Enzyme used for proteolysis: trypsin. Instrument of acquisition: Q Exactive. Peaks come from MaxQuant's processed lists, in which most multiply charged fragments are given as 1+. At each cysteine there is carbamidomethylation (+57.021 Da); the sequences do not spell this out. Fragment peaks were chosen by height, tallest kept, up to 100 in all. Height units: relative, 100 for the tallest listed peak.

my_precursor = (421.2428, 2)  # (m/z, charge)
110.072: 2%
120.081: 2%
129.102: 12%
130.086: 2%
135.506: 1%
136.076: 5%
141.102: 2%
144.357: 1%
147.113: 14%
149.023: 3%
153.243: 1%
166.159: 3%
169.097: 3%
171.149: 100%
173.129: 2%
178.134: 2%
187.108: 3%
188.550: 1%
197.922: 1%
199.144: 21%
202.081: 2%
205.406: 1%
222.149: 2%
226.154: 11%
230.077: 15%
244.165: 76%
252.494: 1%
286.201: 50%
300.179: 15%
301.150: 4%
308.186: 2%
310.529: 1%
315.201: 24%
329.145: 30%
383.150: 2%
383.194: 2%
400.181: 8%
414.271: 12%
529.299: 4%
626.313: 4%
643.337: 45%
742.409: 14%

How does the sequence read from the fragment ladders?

The precursor's neutral mass is 840.471 Da, given m/z 421.2428 and charge 2+.

y fragments, read from the C-terminus, starting with one water and one proton (19.018):
y1 147.113: +128.095 = K
y2 244.165: +97.052 = P
y3 315.201: +71.036 = A
y4 414.271: +99.070 = V
y5 529.299: +115.028 = D
y6 643.337: +114.038 = N
y7 742.409: +99.072 = V
Subtract the last y ion from the whole peptide (MH+): 99.07 = V

matched_peptide = VVNDVAPK; calculated_mass = 840.471 Da.

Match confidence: 99%
Assignments:
129.102: y_1-H2O
130.086: y_1-NH3
141.102: int. AP-CO
147.113: y_1
169.097: int. AP
171.149: a_2
199.144: b_2
202.081: int. ND-CO
226.154: y_2-H2O
230.077: int. ND
244.165: y_2
315.201: y_3
329.145: int. VND
383.194: int. DVAP
400.181: int. NDVA
414.271: y_4
529.299: y_5
626.313: y_6-NH3
643.337: y_6
742.409: y_7